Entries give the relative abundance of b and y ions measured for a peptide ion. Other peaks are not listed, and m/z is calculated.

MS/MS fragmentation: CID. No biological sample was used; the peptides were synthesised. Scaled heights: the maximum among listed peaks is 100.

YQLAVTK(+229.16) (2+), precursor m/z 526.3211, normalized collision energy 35
mz = 292.129; int = 34; ann = b2
mz = 324.218; int = 1; ann = y4^2
mz = 376.276; int = 43; ann = y1
mz = 380.760; int = 3; ann = y5^2
mz = 405.213; int = 22; ann = b3
mz = 444.789; int = 2; ann = y6^2
mz = 476.250; int = 35; ann = b4
mz = 477.323; int = 100; ann = y2
mz = 575.319; int = 67; ann = b5
mz = 576.392; int = 63; ann = y3
mz = 647.429; int = 35; ann = y4
mz = 676.366; int = 14; ann = b6
mz = 760.513; int = 53; ann = y5

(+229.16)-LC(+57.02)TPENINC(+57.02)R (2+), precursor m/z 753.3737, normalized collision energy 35
mz = 335.150; int = 2; ann = y2
mz = 343.254; int = 48; ann = b1
mz = 403.185; int = 2; ann = y6^2
mz = 449.193; int = 10; ann = y3
mz = 502.235; int = 7; ann = y8^2
mz = 503.285; int = 57; ann = b2
mz = 562.277; int = 12; ann = y4
mz = 582.250; int = 8; ann = y9^2
mz = 604.333; int = 60; ann = b3
mz = 676.320; int = 89; ann = y5
mz = 701.385; int = 20; ann = b4
mz = 805.362; int = 4; ann = y6
mz = 830.428; int = 75; ann = b5
mz = 902.415; int = 100; ann = y7
mz = 944.471; int = 32; ann = b6
mz = 1003.463; int = 35; ann = y8
mz = 1057.555; int = 47; ann = b7
mz = 1163.493; int = 92; ann = y9
mz = 1171.598; int = 20; ann = b8
mz = 1331.629; int = 27; ann = b9

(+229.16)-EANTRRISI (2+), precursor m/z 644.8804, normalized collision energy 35
mz = 359.213; int = 14; ann = b1
mz = 465.778; int = 39; ann = y8^2
mz = 479.275; int = 18; ann = b6^2
mz = 488.319; int = 11; ann = y4
mz = 535.817; int = 7; ann = b7^2
mz = 544.293; int = 11; ann = b3
mz = 579.333; int = 100; ann = b8^2
mz = 801.442; int = 7; ann = b5
mz = 930.548; int = 18; ann = y8

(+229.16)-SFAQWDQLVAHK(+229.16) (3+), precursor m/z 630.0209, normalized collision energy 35
mz = 257.171; int = 17; ann = y2^2
mz = 292.690; int = 8; ann = y3^2
mz = 317.202; int = 2; ann = b1
mz = 342.224; int = 11; ann = y4^2
mz = 376.276; int = 100; ann = y1
mz = 398.766; int = 7; ann = y5^2
mz = 462.795; int = 11; ann = y6^2
mz = 464.271; int = 3; ann = b2
mz = 513.335; int = 85; ann = y2
mz = 520.309; int = 4; ann = y7^2
mz = 535.308; int = 10; ann = b3
mz = 584.372; int = 73; ann = y3
mz = 613.348; int = 9; ann = y8^2
mz = 663.366; int = 53; ann = b4
mz = 683.440; int = 36; ann = y4
mz = 712.896; int = 2; ann = y10^2
mz = 756.893; int = 49; ann = b11^2
mz = 786.430; int = 4; ann = y11^2
mz = 796.524; int = 9; ann = y5
mz = 849.446; int = 16; ann = b5
mz = 924.583; int = 3; ann = y6
mz = 964.473; int = 32; ann = b6
mz = 1039.610; int = 1; ann = y7
mz = 1092.531; int = 23; ann = b7
mz = 1205.615; int = 13; ann = b8
mz = 1304.684; int = 5; ann = b9
mz = 1375.721; int = 9; ann = b10

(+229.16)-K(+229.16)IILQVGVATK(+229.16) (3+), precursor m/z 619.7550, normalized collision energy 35
mz = 294.218; int = 3; ann = b1^2
mz = 350.760; int = 9; ann = b2^2
mz = 376.276; int = 10; ann = y1
mz = 407.302; int = 25; ann = b3^2
mz = 463.844; int = 26; ann = b4^2
mz = 477.323; int = 22; ann = y2
mz = 527.873; int = 100; ann = b5^2
mz = 548.361; int = 36; ann = y3
mz = 577.407; int = 39; ann = b6^2
mz = 587.428; int = 4; ann = b1
mz = 605.918; int = 25; ann = b7^2
mz = 647.429; int = 12; ann = y4
mz = 655.452; int = 44; ann = b8^2
mz = 690.971; int = 30; ann = b9^2
mz = 700.512; int = 2; ann = b2
mz = 704.450; int = 50; ann = y5
mz = 741.495; int = 9; ann = b10^2
mz = 803.519; int = 14; ann = y6
mz = 813.596; int = 4; ann = b3
mz = 926.680; int = 5; ann = b4
mz = 931.577; int = 5; ann = y7
mz = 1044.661; int = 4; ann = y8
mz = 1054.739; int = 4; ann = b5

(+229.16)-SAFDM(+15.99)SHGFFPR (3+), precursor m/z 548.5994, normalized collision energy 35
mz = 175.119; int = 5; ann = y1
mz = 272.172; int = 8; ann = y2
mz = 317.202; int = 1; ann = b1
mz = 380.698; int = 48; ann = y6^2
mz = 388.239; int = 7; ann = b2
mz = 419.240; int = 17; ann = y3
mz = 424.214; int = 12; ann = y7^2
mz = 497.732; int = 85; ann = y8^2
mz = 511.234; int = 32; ann = b7^2
mz = 535.308; int = 11; ann = b3
mz = 539.745; int = 51; ann = b8^2
mz = 555.245; int = 3; ann = y9^2
mz = 566.309; int = 22; ann = y4
mz = 613.279; int = 19; ann = b9^2
mz = 623.330; int = 100; ann = y5
mz = 628.779; int = 3; ann = y10^2
mz = 650.335; int = 86; ann = b4
mz = 686.813; int = 23; ann = b10^2
mz = 735.340; int = 11; ann = b11^2
mz = 760.389; int = 17; ann = y6
mz = 797.370; int = 9; ann = b5
mz = 847.421; int = 8; ann = y7
mz = 884.402; int = 15; ann = b6

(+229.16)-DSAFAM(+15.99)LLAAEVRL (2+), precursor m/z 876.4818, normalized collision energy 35
mz = 288.203; int = 7; ann = y2
mz = 345.197; int = 46; ann = b1
mz = 387.271; int = 100; ann = y3
mz = 432.229; int = 25; ann = b2
mz = 442.782; int = 11; ann = y8^2
mz = 503.266; int = 42; ann = b3
mz = 516.314; int = 30; ann = y4
mz = 551.818; int = 6; ann = y10^2
mz = 587.351; int = 31; ann = y5
mz = 625.352; int = 10; ann = y11^2
mz = 650.335; int = 60; ann = b4
mz = 658.388; int = 62; ann = y6
mz = 660.871; int = 10; ann = y12^2
mz = 721.372; int = 65; ann = b5
mz = 771.472; int = 42; ann = y7
mz = 810.935; int = 100; ann = b13^2
mz = 884.556; int = 16; ann = y8
mz = 981.491; int = 31; ann = b7
mz = 1031.592; int = 31; ann = y9
mz = 1094.575; int = 46; ann = b8
mz = 1102.629; int = 36; ann = y10
mz = 1165.612; int = 31; ann = b9
mz = 1236.650; int = 25; ann = b10
mz = 1249.697; int = 23; ann = y11
mz = 1320.734; int = 20; ann = y12
mz = 1365.692; int = 68; ann = b11
mz = 1407.766; int = 43; ann = y13
mz = 1464.761; int = 2; ann = b12